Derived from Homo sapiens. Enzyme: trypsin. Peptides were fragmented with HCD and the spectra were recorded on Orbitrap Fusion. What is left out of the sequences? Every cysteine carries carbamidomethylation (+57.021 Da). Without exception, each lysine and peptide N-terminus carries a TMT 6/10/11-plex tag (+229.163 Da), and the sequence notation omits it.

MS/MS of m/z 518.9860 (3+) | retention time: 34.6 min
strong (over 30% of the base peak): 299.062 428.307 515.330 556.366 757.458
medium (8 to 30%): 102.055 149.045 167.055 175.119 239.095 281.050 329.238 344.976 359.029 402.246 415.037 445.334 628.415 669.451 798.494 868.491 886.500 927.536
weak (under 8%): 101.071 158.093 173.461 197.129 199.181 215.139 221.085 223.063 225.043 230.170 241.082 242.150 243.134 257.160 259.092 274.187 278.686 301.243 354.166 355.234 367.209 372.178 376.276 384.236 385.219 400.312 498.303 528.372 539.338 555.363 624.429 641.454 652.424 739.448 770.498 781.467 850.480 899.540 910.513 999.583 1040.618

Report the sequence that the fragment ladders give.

At charge 3+, a precursor m/z of 518.9860 gives a neutral mass of 1553.936 Da.

Reading from the C-terminal end, the y series starts at water plus a proton (19.018):
y1 175.119: +156.101 = R
y2 274.187: +99.068 = V
y3 402.246: +128.059 = Q
y4 515.330: +113.084 = L/I
y5 628.415: +113.085 = L/I
y6 757.458: +129.043 = E
y7 886.500: +129.042 = E
y8 999.583: +113.083 = L/I
Spacing between the final y ion and MH+: 555.36 = unidentified residues

b series from the N-terminal end, starting value H+ (1.007):
b1 329.238: +328.231 = V with the terminal +229.16
b2 428.307: +99.069 = V
b3 556.366: +128.059 = Q
b4 669.451: +113.085 = L/I
b5 798.494: +129.043 = E
b6 927.536: +129.042 = E
b7 1040.618: +113.082 = L/I

Assigned peptide VVQLEELLQVR, theoretical mass 1553.934 Da. Note that the steps do not separate L from I.

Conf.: confident, 99%
Fragment ions:
m/z 101.071: Imm-Q
m/z 102.055: Imm-E
m/z 158.093: y1-NH3
m/z 175.119: y1
m/z 215.139: internal-LE-CO
m/z 230.170: whole tag
m/z 241.082: internal-EE-H2O
m/z 242.150: internal-QL
m/z 243.134: internal-LE
m/z 257.160: y2-NH3
m/z 259.092: internal-EE
m/z 274.187: y2
m/z 301.243: a1
m/z 329.238: b1
m/z 354.166: internal-LEE-H2O
m/z 355.234: internal-LLQ
m/z 372.178: internal-LEE
m/z 384.236: y3-H2O
m/z 385.219: y3-NH3
m/z 400.312: a2
m/z 402.246: y3
m/z 428.307: b2
m/z 498.303: y4-NH3
m/z 515.330: y4
m/z 528.372: a3
m/z 539.338: b3-NH3
m/z 556.366: b3
m/z 628.415: y5
m/z 641.454: a4
m/z 652.424: b4-NH3
m/z 669.451: b4
m/z 739.448: y6-H2O
m/z 757.458: y6
m/z 770.498: a5
m/z 781.467: b5-NH3
m/z 798.494: b5
m/z 868.491: y7-H2O
m/z 886.500: y7
m/z 899.540: a6
m/z 910.513: b6-NH3
m/z 927.536: b6
m/z 999.583: y8
m/z 1040.618: b7